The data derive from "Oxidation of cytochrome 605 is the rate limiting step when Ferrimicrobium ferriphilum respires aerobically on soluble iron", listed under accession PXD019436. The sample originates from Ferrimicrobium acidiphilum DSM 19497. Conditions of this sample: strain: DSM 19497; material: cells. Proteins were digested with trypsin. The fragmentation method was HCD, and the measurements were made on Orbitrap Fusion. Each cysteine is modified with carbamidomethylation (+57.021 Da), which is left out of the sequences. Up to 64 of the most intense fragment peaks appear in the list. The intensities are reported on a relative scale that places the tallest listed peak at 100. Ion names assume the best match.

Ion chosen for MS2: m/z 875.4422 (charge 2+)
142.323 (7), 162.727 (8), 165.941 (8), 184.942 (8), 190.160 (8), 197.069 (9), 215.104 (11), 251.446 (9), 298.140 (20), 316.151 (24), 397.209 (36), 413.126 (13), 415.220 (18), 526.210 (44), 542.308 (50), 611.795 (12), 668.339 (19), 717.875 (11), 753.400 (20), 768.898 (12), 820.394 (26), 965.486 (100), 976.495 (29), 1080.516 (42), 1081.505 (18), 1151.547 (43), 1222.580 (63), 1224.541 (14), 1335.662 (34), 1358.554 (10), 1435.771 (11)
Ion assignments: y6 = 753.400, y8 +PD = 965.486, y9 +D = 1080.516, y10 +A = 1151.547, y11 +A = 1222.580, y11^2+ = 611.795, y12 +L = 1335.662, y12^2+ = 668.339, y13^2+ +V = 717.875, b2 +DV = 215.104, b3 +T = 316.151, b4 +V = 415.220, b3-H2O = 298.140, b4-H2O = 397.209
Putative peptide: DVTVLAADPDHAQEIR
ID confidence: secure
Other possibilities: none in contention
Mods: none
Elemental formula: C74H120N22O27
Calculated mass: 1748.8693 Da
Precursor error: +0.3 ppm
Matched intensity: 61%
Backbone bonds with an ion: 8 of 15
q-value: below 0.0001
Organism: Ferrimicrobium acidiphilum
Precursor neutral mass: 1748.870 Da
Order taken from the database: D1-V2, P9-D10, H11-R16